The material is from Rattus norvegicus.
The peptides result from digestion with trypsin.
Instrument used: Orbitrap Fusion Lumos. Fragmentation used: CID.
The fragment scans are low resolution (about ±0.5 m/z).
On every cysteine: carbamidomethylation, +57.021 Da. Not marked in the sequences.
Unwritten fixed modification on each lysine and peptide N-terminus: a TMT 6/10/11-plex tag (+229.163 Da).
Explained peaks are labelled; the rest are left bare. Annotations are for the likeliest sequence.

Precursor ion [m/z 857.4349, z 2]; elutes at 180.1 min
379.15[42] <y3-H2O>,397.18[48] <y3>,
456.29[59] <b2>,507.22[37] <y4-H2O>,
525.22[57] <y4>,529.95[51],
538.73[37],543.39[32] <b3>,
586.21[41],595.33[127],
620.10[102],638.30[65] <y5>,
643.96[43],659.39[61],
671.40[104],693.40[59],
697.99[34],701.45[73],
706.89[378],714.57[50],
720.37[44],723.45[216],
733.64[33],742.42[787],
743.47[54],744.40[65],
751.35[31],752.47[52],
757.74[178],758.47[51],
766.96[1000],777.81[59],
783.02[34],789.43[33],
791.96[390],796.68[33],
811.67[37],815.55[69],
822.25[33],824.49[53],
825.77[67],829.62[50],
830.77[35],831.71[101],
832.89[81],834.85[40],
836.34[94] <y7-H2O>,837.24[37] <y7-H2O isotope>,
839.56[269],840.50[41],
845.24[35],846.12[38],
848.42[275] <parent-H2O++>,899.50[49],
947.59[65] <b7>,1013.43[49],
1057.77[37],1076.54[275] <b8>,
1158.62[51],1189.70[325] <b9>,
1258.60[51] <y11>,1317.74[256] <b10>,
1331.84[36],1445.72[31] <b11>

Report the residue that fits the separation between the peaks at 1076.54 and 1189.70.
gap=113.16; residue=leucine or isoleucine (L/I); residue mass=113.08

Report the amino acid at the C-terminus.
Tyrosine, symbol Y.

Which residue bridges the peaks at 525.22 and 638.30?
That is a gap of 113.08, so it matches leucine or isoleucine (L/I) (residue mass 113.08).

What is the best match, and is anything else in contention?
LISSTESELQQSY
Estimated probability: 99%

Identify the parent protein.
Zinc finger ZZ-type and EF-hand domain containing 1 (Zzef1, D3ZG78), residues 2571 to 2583.

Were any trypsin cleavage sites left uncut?
No site was missed.

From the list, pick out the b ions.
b2, b3, b7, b8, b9, b10 and b11.

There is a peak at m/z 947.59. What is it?
That peak, m/z 947.59, is b7: the first 7 residues (LISSTES), charge 1+.